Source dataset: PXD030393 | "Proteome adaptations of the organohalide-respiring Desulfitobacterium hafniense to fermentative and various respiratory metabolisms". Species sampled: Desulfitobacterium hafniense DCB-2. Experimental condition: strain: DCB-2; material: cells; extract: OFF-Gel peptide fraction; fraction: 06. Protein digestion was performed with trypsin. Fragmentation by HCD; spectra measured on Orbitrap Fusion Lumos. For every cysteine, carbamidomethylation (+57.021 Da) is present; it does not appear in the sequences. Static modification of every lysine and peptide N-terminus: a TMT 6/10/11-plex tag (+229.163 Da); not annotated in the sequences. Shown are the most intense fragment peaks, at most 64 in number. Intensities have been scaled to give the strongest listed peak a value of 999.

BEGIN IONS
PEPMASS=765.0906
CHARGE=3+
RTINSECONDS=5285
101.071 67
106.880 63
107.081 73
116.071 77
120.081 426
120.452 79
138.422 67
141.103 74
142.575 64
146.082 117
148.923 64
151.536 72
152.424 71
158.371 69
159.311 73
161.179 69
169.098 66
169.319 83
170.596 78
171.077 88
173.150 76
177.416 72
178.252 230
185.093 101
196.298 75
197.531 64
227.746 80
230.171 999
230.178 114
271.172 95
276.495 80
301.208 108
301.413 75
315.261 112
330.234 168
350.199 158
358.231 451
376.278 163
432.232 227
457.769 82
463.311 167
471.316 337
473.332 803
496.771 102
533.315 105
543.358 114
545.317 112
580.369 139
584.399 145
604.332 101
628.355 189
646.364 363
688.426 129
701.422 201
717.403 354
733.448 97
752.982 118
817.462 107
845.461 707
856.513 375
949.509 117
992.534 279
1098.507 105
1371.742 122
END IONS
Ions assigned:
y1 +K	376.278
y2 +P	473.332
y4 +TN	688.426
y6 +PA	856.513
b2 +SD	432.232
b3 +L	545.317
b4 +T	646.364
b5 +A	717.403
b6 +Q	845.461
b7 +F	992.534
b4-H2O	628.355
a6	817.462
imm(Q)	101.071
imm(F)	120.081
whole tag	230.171
Best candidate: SDLTAQFVGTTSPATNPK (prob. 99%)
Modified residues: only the fixed ones
Formula: C95[13C]8H167N23[15N]2O33
Precursor error: +5.8 ppm
Cleavages seen: 10 of 17
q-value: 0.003
Observed mass: 2292.250 Da